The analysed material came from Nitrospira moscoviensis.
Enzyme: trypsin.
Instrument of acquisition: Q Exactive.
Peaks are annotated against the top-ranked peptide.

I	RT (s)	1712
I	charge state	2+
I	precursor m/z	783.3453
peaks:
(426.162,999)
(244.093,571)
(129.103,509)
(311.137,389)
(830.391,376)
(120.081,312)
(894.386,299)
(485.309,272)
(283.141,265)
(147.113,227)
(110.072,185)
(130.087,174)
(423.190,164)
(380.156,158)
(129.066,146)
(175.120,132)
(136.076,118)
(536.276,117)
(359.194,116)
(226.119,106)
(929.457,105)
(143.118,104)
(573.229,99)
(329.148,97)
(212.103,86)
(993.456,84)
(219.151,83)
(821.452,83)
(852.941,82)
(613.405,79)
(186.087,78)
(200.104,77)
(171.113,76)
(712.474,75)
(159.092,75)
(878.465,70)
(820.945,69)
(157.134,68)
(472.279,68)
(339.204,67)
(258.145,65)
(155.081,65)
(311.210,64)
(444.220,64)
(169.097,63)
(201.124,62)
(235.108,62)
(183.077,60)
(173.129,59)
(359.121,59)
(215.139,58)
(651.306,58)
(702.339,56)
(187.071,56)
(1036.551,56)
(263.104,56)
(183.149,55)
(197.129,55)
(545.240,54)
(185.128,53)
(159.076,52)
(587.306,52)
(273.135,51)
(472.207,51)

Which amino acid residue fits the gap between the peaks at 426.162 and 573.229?
Difference 147.067, in line with phenylalanine (F) (residue mass 147.068).

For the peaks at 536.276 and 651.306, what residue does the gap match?
Peak-to-peak difference 115.030; matches aspartate (D), residue mass 115.027.

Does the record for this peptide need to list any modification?
Yes. Present: cyclisation to pyroglutamate on the N-terminus and oxidation on M13.

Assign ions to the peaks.
mz,ion
120.081,F immonium
129.103,y1-H2O
130.087,y1-NH3
147.113,y1
155.081,a2
183.077,b2
200.104,int. AGA
212.103,a3
244.093,int. GAD
258.145,y2-H2O
283.141,a4
311.137,b4
359.121,int. GADD
359.194,y3-CH4SO
423.190,y3
426.162,b5
472.279,y4-CH4SO
536.276,y4
545.240,a6
573.229,b6
587.306,y5-CH4SO
651.306,y5
830.391,y8-CH4SO
894.386,y8
929.457,y9-CH4SO
993.456,y9

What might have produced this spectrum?
[Gln->pyro-Glu]-QAGADFVGADDLM[Oxidation]EK (99%)

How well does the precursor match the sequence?
Error +2.9 ppm vs. calculated m/z 783.3430.